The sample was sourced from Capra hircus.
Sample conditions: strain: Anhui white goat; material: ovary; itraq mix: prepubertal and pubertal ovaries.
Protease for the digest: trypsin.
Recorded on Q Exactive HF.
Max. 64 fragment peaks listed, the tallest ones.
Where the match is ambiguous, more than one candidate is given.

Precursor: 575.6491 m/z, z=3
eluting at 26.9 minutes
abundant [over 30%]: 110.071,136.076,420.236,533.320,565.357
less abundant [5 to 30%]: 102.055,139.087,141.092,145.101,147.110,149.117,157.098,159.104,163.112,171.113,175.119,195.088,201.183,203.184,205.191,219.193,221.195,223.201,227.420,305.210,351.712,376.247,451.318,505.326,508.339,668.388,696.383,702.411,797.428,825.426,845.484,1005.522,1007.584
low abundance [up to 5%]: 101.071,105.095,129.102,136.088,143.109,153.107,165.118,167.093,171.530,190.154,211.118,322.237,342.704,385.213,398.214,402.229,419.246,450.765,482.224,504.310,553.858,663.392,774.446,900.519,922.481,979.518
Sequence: [iTRAQ8plex]-DLYEPTHGGK[iTRAQ8plex]
Certainty: high
Elemental formula: C63[13C]14H121N19[15N]2O23 | Calculated monoisotopic mass: 1723.9355 Da | Error: -5.8 ppm | Explained intensity: 63% | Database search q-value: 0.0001 | Precursor neutral mass: 1723.925 Da | Residues whose order the peaks leave open: none
Marked peaks: y1 451.318, y2 508.339, y3 565.357, y4 702.411, y4^2+ 351.712, y6 900.519, y6^2+ 450.765, y8^3+ 398.214, b1 420.236, b2 533.320, b3 696.383, b4 825.426, b5 922.481, b6-18 1005.522, a2 505.326, a3 668.388, a4 797.428, internal HG-28 167.093, internal HG 195.088, Imm-E 102.055, Imm-H 110.071, Imm-Y 136.076, tag ion 305.210